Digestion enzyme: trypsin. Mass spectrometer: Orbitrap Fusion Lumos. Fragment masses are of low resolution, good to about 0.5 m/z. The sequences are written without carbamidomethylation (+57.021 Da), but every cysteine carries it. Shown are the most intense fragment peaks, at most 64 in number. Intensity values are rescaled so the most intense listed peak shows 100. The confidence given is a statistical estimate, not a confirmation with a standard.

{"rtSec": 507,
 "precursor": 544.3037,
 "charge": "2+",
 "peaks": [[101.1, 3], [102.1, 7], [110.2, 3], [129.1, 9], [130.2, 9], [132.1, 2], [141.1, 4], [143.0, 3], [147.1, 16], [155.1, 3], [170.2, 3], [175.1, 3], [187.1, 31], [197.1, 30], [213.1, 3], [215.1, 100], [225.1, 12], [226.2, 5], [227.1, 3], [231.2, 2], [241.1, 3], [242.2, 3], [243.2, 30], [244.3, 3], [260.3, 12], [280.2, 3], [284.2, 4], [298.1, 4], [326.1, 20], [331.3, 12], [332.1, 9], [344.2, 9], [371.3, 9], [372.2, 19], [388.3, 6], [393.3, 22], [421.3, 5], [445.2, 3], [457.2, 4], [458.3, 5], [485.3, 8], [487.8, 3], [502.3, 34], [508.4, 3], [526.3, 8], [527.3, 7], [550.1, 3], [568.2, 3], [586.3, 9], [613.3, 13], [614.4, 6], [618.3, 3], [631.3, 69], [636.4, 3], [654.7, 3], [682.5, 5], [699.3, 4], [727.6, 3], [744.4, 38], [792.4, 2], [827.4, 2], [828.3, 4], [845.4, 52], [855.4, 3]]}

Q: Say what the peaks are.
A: 147.1 (y1), 260.3 (y2), 388.3 (y3), 502.3 (y4), 631.3 (y5), 744.4 (y6), 845.4 (y7), 243.2 (b2), 344.2 (b3), 457.2 (b4), 586.3 (b5), 828.3 (b7), 129.1 (y1-H2O), 242.2 (y2-H2O), 371.3 (y3-NH3), 485.3 (y4-NH3), 613.3 (y5-H2O), 827.4 (y7-H2O), 225.1 (b2-H2O), 326.1 (b3-H2O), 568.2 (b5-H2O), 102.1 (a1), 215.1 (a2)

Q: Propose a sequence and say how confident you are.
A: ELTLENQIK 99%